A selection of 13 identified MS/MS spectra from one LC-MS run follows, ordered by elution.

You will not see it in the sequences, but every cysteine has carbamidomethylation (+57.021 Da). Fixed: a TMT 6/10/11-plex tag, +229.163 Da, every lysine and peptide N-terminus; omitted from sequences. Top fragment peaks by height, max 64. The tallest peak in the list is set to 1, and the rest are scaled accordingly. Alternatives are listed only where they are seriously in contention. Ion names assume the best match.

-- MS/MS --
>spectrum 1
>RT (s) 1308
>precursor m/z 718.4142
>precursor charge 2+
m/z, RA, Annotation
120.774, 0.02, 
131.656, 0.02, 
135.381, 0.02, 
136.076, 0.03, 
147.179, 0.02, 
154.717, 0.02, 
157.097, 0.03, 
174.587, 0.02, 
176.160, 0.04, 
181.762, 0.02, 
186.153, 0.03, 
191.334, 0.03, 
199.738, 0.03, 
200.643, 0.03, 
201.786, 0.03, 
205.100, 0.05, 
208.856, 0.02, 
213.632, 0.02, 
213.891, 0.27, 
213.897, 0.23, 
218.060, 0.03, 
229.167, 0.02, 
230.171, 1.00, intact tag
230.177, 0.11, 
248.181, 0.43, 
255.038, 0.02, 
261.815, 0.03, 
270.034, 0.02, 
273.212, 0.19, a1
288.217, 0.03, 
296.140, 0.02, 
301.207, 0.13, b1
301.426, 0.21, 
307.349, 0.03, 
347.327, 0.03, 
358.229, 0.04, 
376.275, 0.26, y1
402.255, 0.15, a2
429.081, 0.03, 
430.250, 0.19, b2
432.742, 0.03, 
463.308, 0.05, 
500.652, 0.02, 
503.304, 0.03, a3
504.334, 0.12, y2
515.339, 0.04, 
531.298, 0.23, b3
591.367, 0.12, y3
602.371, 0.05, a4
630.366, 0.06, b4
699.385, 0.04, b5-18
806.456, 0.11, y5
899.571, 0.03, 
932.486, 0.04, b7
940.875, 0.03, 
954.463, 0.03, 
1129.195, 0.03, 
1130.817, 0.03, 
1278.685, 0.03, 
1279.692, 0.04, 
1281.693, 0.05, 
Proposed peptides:
1. AETVSQSQK (confidence 0.99)
Backbone bonds with an ion: 7 of 8
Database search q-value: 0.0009
Measured neutral mass: 1434.814 Da
Order not shown by the fragments: S5-Q6

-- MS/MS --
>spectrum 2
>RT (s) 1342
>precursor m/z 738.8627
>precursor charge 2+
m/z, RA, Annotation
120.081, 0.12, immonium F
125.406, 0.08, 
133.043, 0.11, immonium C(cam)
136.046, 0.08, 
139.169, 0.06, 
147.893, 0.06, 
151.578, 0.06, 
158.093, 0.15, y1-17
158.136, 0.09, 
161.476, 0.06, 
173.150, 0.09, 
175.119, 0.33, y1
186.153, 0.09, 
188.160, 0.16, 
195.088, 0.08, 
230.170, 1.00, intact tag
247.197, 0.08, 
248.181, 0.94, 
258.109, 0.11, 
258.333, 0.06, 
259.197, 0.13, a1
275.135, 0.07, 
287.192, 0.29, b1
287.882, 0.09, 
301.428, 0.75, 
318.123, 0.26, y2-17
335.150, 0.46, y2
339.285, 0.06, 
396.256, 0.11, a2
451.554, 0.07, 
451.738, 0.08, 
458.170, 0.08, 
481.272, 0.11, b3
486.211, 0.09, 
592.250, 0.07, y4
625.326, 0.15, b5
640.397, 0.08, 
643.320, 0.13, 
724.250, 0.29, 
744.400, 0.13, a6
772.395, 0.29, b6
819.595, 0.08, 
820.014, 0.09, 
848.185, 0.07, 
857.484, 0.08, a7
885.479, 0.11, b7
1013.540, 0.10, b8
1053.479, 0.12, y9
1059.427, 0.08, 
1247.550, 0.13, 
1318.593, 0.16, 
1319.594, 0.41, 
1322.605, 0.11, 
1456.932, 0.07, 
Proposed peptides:
1. GHGGSFIQECR (confidence 0.99)
Backbone bonds with an ion: 9 of 10
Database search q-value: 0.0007
Measured neutral mass: 1475.711 Da
Order not shown by the fragments: G4-S5

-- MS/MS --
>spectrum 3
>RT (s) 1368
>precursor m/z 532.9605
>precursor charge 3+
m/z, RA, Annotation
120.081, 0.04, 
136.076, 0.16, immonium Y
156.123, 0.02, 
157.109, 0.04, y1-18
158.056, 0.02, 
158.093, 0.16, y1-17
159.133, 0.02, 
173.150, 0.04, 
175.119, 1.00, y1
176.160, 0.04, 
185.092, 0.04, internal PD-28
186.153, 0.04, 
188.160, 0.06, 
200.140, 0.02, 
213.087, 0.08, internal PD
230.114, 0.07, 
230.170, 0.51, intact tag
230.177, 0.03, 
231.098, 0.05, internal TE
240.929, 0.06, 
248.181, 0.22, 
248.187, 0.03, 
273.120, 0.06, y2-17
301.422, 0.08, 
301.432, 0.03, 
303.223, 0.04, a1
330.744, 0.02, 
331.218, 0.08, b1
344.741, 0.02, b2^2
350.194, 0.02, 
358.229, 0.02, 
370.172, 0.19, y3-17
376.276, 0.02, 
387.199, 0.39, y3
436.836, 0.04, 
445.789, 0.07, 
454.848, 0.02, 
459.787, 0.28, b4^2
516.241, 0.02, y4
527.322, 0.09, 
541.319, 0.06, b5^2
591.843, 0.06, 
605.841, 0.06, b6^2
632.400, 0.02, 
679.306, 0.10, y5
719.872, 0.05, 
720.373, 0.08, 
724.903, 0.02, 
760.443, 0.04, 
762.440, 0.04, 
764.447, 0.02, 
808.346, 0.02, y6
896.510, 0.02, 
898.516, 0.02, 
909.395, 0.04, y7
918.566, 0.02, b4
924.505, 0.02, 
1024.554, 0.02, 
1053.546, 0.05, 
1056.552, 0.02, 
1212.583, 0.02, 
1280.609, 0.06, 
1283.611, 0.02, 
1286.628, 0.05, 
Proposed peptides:
1. TKTEYEPDR (confidence 0.99)
Backbone bonds with an ion: 7 of 8
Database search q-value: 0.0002
Measured neutral mass: 1595.860 Da
Order not shown by the fragments: P7-D8

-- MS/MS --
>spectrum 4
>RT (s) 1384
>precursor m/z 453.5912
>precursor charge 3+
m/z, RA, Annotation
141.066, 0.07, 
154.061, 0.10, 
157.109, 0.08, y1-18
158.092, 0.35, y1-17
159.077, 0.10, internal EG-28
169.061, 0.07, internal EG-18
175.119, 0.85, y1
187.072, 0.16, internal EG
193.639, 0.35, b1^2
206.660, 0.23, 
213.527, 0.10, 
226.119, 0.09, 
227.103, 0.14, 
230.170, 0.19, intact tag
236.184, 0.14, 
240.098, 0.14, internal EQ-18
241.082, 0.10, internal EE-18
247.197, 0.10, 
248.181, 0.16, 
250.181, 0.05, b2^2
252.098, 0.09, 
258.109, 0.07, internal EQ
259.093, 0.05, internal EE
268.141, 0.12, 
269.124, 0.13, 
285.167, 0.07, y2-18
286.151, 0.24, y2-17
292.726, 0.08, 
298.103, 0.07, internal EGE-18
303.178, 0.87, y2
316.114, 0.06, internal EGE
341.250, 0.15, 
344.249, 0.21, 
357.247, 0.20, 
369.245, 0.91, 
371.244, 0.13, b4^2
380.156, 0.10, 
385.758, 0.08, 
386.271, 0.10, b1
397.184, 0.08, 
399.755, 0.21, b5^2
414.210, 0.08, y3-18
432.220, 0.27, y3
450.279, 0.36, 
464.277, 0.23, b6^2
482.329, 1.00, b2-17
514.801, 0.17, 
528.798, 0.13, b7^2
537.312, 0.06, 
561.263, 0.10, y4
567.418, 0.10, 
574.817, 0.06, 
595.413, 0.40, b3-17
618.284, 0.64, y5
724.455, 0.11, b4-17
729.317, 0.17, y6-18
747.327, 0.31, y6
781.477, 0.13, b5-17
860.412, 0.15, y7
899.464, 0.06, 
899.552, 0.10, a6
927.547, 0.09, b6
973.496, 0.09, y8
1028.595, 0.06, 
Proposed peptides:
1. RLLEGEEQR (confidence 0.99)
Backbone bonds with an ion: 8 of 8
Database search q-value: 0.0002
Measured neutral mass: 1357.752 Da
Order not shown by the fragments: none

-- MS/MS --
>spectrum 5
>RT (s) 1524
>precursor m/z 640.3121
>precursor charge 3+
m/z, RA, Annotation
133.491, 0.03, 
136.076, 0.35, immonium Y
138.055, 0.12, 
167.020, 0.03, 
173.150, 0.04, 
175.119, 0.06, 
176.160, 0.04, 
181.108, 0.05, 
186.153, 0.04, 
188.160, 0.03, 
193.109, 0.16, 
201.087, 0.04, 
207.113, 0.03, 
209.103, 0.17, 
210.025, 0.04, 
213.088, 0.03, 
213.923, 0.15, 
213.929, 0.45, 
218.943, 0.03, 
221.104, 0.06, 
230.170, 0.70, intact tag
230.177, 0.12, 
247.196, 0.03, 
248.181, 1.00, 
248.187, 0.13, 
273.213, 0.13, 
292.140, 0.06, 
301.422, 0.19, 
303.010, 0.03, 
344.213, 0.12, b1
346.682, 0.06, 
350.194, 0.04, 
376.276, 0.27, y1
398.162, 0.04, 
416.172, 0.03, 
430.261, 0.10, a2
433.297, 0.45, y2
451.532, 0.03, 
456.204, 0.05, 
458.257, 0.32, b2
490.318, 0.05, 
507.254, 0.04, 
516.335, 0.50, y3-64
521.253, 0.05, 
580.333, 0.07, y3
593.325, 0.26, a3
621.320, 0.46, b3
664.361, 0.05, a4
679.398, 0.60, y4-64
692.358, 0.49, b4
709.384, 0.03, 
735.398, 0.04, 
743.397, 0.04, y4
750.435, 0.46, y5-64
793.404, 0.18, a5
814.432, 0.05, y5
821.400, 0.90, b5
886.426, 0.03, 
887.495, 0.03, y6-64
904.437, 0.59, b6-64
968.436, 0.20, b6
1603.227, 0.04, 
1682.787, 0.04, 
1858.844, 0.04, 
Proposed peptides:
1. NNYAEM[Oxidation]HAYM[Oxidation]GK (confidence 0.99)
Backbone bonds with an ion: 11 of 11
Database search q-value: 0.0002
Measured neutral mass: 1917.914 Da
Order not shown by the fragments: none

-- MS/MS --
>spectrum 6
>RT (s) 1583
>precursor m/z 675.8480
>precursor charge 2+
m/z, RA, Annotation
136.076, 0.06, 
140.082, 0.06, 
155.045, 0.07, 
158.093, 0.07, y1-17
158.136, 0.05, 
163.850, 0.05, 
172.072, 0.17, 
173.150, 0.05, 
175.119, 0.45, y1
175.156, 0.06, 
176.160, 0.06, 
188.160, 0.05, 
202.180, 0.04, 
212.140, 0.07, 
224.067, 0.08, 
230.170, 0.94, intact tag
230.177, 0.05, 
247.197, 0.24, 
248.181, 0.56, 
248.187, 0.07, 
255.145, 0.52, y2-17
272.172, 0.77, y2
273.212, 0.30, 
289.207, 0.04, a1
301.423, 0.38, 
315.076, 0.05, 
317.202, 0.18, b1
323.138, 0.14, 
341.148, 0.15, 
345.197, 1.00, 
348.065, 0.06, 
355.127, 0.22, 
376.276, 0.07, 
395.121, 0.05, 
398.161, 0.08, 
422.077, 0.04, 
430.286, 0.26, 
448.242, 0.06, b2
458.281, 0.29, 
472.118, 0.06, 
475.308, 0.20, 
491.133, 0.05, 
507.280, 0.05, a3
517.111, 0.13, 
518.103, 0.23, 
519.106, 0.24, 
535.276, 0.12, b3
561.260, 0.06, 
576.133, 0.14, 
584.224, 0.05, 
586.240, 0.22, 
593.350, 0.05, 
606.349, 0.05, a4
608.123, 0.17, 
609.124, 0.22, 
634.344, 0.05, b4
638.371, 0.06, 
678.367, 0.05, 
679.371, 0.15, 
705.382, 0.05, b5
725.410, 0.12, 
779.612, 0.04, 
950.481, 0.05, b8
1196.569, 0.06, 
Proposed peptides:
1. SMSVATGSEPR (confidence 0.99)
Backbone bonds with an ion: 8 of 10
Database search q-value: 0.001
Measured neutral mass: 1349.681 Da
Order not shown by the fragments: T6-S8

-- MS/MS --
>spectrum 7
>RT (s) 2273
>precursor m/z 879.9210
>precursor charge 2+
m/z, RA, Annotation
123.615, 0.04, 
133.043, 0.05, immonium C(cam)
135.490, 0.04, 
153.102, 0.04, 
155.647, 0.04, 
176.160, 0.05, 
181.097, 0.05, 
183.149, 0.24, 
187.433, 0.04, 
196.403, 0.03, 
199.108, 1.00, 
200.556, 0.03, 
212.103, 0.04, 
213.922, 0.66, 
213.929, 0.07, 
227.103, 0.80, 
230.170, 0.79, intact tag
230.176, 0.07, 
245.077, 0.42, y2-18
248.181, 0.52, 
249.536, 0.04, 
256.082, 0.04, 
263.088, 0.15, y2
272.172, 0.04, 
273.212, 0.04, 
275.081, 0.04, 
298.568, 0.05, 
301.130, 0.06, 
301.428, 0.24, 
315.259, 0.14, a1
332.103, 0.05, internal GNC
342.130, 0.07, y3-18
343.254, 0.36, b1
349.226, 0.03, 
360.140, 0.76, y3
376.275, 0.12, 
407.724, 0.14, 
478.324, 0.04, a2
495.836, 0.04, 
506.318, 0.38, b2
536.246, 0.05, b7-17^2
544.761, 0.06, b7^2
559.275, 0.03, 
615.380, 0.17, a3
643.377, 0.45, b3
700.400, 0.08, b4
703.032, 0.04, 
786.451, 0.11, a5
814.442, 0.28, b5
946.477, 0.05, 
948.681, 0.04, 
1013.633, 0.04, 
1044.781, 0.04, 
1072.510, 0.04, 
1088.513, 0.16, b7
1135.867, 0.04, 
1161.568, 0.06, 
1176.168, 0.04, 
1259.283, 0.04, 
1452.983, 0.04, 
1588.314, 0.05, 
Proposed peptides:
1. IYHGNCNTPIPED (confidence 0.99)
Backbone bonds with an ion: 8 of 12
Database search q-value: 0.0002
Measured neutral mass: 1757.827 Da
Order not shown by the fragments: C6-N7, T8-I10, E12-D13

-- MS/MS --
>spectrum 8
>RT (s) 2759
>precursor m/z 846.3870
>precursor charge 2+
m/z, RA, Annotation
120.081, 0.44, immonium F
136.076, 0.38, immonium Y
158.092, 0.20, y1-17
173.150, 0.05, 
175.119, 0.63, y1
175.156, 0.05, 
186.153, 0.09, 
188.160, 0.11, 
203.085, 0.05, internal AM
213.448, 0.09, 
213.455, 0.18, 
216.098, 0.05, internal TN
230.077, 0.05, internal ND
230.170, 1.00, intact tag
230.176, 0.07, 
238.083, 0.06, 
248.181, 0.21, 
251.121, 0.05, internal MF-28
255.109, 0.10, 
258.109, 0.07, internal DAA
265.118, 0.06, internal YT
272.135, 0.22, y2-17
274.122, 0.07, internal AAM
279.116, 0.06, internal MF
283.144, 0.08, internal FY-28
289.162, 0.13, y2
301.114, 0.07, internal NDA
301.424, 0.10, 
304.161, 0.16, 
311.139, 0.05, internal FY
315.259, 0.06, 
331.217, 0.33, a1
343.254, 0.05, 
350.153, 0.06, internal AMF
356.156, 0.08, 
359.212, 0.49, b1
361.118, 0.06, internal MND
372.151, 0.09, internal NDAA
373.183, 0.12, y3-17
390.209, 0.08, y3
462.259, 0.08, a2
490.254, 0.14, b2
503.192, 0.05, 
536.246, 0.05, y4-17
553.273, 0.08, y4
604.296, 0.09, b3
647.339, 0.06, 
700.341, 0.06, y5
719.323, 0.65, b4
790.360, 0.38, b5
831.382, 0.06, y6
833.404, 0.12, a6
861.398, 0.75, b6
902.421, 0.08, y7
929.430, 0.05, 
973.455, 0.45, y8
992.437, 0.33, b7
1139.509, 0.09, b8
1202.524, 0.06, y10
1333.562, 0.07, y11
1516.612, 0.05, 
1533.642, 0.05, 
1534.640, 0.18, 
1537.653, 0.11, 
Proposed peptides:
1. EMNDAAMFYTNR (confidence 0.90)
Backbone bonds with an ion: 11 of 11
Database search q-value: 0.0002
Measured neutral mass: 1690.759 Da
Order not shown by the fragments: none

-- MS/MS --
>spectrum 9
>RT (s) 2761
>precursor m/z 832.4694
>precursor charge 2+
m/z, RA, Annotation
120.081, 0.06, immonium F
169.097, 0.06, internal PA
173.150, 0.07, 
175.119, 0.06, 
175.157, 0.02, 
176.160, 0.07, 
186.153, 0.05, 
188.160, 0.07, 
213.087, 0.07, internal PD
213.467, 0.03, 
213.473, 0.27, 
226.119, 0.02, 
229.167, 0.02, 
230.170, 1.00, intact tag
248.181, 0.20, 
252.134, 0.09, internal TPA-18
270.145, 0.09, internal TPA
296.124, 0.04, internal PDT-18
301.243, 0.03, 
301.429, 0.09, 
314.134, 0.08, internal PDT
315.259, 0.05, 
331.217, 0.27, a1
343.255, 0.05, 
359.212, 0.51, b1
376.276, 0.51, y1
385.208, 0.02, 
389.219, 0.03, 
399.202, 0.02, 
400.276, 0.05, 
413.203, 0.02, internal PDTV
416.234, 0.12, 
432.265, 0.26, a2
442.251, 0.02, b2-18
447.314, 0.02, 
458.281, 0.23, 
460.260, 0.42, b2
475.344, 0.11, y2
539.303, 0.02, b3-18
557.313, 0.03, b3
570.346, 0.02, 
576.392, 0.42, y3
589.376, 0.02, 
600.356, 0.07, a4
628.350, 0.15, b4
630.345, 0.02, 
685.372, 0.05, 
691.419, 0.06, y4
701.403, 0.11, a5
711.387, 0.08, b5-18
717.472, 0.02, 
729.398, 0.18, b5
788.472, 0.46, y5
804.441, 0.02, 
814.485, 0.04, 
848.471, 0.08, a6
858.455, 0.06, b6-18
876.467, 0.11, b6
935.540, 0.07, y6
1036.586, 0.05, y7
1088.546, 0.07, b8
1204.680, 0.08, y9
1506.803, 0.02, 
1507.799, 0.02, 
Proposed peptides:
1. ETPATFPDTVK (confidence 0.99)
Backbone bonds with an ion: 10 of 10
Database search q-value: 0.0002
Measured neutral mass: 1662.924 Da
Order not shown by the fragments: none

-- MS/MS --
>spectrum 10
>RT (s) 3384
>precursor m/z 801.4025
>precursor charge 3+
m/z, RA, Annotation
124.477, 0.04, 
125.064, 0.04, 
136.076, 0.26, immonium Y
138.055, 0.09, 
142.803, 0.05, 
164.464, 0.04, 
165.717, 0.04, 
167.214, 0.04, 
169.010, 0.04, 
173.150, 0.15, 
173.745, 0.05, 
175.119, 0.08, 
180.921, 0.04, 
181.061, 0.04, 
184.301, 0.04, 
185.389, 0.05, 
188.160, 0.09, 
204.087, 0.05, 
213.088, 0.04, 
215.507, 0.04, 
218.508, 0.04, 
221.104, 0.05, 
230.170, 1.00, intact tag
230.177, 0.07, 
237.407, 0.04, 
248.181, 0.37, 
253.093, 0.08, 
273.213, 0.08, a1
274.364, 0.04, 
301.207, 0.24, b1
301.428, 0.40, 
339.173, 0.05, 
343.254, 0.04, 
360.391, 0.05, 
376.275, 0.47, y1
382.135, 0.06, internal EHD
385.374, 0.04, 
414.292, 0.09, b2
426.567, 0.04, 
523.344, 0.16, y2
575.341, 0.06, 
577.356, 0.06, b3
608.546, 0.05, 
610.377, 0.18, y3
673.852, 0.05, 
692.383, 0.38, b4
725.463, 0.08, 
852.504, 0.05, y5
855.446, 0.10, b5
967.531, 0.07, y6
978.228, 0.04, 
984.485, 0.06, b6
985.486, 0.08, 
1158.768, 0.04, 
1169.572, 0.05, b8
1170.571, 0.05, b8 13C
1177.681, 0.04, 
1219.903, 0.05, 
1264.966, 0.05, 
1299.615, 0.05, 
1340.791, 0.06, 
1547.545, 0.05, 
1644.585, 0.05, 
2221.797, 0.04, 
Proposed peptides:
1. ALYDYEGQEHDELSFK (confidence 0.99)
Backbone bonds with an ion: 12 of 15
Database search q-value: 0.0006
Measured neutral mass: 2401.186 Da
Order not shown by the fragments: G7-Q8, E9-H10, E12-L13

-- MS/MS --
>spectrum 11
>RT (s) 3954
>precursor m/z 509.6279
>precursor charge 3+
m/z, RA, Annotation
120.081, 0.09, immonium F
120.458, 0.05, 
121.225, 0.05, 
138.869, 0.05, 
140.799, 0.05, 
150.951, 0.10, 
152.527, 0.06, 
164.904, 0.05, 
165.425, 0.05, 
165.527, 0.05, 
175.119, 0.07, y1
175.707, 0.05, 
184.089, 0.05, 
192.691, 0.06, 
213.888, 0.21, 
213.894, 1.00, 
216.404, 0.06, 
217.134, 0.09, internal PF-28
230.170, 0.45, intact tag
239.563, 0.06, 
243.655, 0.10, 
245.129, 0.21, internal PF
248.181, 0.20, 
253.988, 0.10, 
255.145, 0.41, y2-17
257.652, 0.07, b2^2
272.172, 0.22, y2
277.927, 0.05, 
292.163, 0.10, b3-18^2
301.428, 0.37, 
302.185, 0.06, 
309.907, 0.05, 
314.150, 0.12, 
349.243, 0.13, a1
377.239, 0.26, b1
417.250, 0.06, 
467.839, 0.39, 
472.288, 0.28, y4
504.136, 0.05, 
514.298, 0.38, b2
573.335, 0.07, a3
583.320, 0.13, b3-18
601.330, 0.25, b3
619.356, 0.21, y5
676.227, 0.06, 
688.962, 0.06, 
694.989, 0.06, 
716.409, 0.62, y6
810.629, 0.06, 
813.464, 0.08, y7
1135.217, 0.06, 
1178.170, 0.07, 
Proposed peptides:
1. FHSLPPFSIPR (confidence 0.99)
Backbone bonds with an ion: 9 of 10
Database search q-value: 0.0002
Measured neutral mass: 1525.862 Da
Order not shown by the fragments: S8-I9

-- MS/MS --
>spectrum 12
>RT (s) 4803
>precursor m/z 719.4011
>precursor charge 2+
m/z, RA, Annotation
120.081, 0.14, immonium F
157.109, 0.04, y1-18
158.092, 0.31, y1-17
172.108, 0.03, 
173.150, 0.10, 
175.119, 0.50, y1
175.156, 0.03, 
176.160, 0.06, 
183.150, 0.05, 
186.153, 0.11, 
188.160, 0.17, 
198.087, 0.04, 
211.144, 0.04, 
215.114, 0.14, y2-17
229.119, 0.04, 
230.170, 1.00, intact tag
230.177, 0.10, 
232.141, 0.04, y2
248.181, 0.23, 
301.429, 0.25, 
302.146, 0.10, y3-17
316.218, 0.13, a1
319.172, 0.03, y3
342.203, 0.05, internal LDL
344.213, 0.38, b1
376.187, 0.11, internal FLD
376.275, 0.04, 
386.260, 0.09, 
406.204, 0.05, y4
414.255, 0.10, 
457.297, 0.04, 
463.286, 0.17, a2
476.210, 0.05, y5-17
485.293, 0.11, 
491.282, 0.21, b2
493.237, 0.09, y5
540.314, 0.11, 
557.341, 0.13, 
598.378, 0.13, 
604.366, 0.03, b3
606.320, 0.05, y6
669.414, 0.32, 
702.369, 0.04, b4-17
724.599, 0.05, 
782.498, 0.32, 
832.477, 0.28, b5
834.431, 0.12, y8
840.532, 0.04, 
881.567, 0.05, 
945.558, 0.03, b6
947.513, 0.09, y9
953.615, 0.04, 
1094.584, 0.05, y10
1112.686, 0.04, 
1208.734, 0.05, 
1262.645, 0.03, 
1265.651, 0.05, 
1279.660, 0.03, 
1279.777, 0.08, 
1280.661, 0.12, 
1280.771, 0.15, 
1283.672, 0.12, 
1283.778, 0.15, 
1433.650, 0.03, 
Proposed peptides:
1. NFLDLISSSGR (confidence 0.99)
Backbone bonds with an ion: 9 of 10
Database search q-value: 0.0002
Measured neutral mass: 1436.788 Da
Order not shown by the fragments: D4-L5

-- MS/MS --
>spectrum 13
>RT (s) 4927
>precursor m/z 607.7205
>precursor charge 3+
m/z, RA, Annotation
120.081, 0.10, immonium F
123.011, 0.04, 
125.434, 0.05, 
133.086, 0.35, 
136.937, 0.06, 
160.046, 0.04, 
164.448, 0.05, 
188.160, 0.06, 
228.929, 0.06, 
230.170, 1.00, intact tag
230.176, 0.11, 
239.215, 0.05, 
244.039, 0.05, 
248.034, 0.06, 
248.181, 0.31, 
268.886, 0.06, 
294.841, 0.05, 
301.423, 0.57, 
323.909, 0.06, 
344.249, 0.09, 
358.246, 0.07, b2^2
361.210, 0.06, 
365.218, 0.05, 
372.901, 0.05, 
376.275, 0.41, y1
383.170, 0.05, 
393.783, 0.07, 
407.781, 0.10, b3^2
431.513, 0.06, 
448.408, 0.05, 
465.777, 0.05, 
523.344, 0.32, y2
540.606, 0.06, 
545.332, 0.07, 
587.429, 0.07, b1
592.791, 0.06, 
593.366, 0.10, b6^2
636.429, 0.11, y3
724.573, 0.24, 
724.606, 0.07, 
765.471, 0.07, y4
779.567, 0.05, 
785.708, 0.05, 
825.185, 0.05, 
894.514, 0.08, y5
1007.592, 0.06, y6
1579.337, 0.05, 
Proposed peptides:
1. KQVLEELFK (confidence 0.99)
Backbone bonds with an ion: 8 of 8
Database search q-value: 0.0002
Measured neutral mass: 1820.140 Da
Order not shown by the fragments: none

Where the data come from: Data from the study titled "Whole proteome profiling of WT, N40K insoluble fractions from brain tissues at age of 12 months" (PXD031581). Derived from Mus musculus. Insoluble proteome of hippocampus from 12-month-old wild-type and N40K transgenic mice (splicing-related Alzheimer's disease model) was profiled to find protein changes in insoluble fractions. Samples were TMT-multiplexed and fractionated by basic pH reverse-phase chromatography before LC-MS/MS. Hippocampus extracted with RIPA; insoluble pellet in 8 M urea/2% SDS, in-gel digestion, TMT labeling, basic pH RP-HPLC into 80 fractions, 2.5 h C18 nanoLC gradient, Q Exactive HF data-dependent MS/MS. Recorded for this sample: run type: fraction series; material: hippocampus; time: 12 months of age; extract: RIPA-insoluble fraction (8 M urea, 2% SDS); tmt mix: wild type and N40K transgenic; fraction: 36. enzyme=trypsin. The fragmentation method was HCD, and the measurements were made on Q Exactive HF.